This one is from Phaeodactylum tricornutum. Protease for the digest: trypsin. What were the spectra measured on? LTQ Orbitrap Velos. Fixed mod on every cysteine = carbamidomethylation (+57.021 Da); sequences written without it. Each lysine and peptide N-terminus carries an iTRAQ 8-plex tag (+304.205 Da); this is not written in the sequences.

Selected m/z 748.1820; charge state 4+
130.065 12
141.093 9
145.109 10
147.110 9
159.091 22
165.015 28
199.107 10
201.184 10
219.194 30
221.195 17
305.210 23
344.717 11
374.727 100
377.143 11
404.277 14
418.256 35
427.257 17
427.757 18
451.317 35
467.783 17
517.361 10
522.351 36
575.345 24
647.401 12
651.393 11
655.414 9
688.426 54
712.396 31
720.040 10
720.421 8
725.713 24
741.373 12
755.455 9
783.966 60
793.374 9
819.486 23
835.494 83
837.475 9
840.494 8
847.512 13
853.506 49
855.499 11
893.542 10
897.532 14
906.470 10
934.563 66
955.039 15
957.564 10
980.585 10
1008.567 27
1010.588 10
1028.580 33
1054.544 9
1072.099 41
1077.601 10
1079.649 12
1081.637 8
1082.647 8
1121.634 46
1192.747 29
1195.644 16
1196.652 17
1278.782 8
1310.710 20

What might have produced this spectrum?
1. VGNLFVFDNLGKTEVPEAK | almost certain, 99%

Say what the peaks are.
305.21 (cleaved tag), 374.73 (y4^2+), 377.14 (int(FDN)), 404.28 (b1), 451.32 (y1), 522.35 (y2), 575.35 (b3), 651.39 (y3), 688.43 (b4), 720.42 (int(GKTE)), 755.46 (y8^2+), 783.97 (y9^2+), 835.49 (b5), 847.51 (y5), 897.53 (y11^2+), 934.56 (b6), 955.04 (y12^2+), 1028.58 (y13^2+), 1072.10 (b14^2+), 1077.60 (y7), 1081.64 (b7), 1082.65 (b7 isotope), 1121.63 (b15^2+), 1196.65 (b8), 1310.71 (b9)

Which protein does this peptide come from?
Tr-type G domain-containing protein (PHATRDRAFT_23444, B7GBQ5), residues 317 to 335.

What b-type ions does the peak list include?
b1, b3, b4, b5, b6, b7, b8, b9, b14 and b15.

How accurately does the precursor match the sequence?
Theoretical m/z = 748.1836, thus error = -2.1 ppm.